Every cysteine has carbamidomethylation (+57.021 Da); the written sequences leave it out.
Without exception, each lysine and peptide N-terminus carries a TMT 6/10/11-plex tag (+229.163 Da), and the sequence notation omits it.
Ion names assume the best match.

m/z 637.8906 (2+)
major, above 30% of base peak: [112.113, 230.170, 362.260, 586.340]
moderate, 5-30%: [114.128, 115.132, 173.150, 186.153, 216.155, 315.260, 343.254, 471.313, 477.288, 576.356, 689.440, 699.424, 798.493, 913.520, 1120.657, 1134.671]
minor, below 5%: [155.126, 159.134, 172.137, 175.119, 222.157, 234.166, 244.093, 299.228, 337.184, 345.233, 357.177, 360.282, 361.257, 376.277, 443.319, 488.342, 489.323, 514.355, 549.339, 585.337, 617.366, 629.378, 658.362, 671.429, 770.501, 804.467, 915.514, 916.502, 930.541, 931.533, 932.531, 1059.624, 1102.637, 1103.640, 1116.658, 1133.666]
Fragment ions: b3+ = 586.340, intact tag = 230.170, b1+ = 343.254, b4+ = 699.424, a1+ = 315.260, y4+ = 689.440, b2+ = 471.313, y3+ = 576.356, y6+ = 932.531, a2+ = 443.319, y5+ = 804.467, y4-H2O+ = 671.429, int QDI = 357.177, y1+ = 376.277, prec-NH3++ = 629.378
First choice: LQDIE[Methyl]GK
Est. probability: 90%
Modifications: methylation on E5; Elemental formula: C51[13C]8H101N11[15N]2O17; Share of listed intensity explained: 37%; Backbone bonds with an ion: 5 of 6; From protein: Cytochrome P450 20A1 (Cyp20a1, Q8BKE6); Position in protein: 346-352; Organism: Mus musculus; Stretches of unproven order: E5-G6

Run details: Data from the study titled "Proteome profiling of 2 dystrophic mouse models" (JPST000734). Organism: Mus musculus. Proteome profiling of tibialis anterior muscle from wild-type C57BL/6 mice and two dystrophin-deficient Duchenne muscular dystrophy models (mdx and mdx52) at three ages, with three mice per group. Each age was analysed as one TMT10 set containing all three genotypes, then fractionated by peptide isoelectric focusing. Sample details: strain: C57BL/6 background; material: tibialis anterior muscle; health: mixed: healthy and Duchenne muscular dystrophy models; time: 80 weeks of age; multiplexed genotypes: wild type, mdx, mdx52 (3 mice each); fraction: IEF fraction 34. Peptides were generated by digestion with trypsin. The fragmentation method was HCD, and the measurements were made on Q Exactive.